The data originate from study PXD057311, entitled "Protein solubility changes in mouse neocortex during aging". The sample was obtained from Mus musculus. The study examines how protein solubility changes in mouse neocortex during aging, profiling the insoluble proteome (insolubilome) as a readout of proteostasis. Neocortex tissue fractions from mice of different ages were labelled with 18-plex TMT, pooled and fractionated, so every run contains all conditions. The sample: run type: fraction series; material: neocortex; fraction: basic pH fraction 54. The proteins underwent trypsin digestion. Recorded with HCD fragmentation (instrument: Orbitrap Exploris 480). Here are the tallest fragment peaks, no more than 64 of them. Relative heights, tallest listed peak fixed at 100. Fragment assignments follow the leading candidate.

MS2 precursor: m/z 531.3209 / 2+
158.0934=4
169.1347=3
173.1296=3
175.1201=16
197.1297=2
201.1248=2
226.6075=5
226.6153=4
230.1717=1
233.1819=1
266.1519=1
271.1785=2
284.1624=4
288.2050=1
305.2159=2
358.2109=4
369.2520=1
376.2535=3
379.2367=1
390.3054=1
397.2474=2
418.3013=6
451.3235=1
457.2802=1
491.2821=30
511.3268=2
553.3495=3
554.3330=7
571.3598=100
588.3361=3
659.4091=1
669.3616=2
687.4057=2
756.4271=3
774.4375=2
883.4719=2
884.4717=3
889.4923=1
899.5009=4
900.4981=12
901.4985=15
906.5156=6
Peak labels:
158.09 → y1-NH3
169.13 → int. PV-CO
173.13 → int. SL-CO
175.12 → y1
197.13 → int. PV
201.12 → int. SL
266.15 → int. PVS-H2O
271.18 → y2-NH3
284.16 → int. PVS
288.21 → y2
305.22 → tag ion
358.21 → y3-NH3
376.25 → b1
397.25 → int. PVSL
457.28 → y4-NH3
491.28 → b2
553.35 → y5-H2O
554.33 → y5-NH3
571.36 → y5
588.34 → b3
659.41 → a4
669.36 → y6-NH3
687.41 → b4
756.43 → b5-H2O
774.44 → b5
Top hit: (+304.21)-ADPVSLR (99%)
Calculated mass: 1060.6201 Da
Error: +6.7 ppm
Cleavages seen: 6 of 6
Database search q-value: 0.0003
Protein's organism: Mus musculus
Neutral mass: 1060.627 Da
Order taken from the database: none